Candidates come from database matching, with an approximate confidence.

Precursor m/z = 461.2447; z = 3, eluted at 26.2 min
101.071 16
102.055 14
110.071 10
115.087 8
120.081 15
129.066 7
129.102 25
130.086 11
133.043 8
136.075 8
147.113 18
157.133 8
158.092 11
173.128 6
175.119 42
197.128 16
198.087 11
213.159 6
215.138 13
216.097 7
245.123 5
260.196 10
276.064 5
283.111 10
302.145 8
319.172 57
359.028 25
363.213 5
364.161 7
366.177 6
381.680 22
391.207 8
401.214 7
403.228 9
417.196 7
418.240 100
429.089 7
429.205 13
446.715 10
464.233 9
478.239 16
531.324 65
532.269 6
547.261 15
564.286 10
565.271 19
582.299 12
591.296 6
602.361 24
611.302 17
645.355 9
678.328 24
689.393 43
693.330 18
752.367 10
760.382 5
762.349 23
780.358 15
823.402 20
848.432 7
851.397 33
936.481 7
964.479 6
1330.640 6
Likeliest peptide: RSFSSQSAIVGSR
Est. probability: 0.99
Modified residues: none
Precursor error: +0.9 ppm
Intensity explained: 63%
Precursor neutral mass: 1380.712 Da
Cleavage: one end was not made by the enzyme
Residues whose order the peaks leave open: R1-F3, G11-S12
Assigned peaks:
175.119  y1
319.172  y3
418.240  y4
531.324  y5
602.361  y6
689.393  y7
391.207  b3
478.239  b4
565.271  b5
693.330  b6
780.358  b7
851.397  b8
964.479  b9
158.092  y1-NH3
245.123  y2-NH3
302.145  y3-NH3
401.214  y4-NH3
547.261  b5-H2O
762.349  b7-H2O
381.680  b7-H2O++
417.196  b8-H2O++
363.213  a3
752.367  a7
823.402  a8
198.087  internal SQ-H2O
213.159  internal IV
216.097  internal SQ
101.071  immonium Q
120.081  immonium F

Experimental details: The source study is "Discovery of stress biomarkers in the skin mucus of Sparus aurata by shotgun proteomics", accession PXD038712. Origin (species): Sparus aurata. Sample details: material: skin mucus; treatment: hypoxia. The protein sample was treated with trypsin for digestion. Measurements were performed with Q Exactive as the instrument.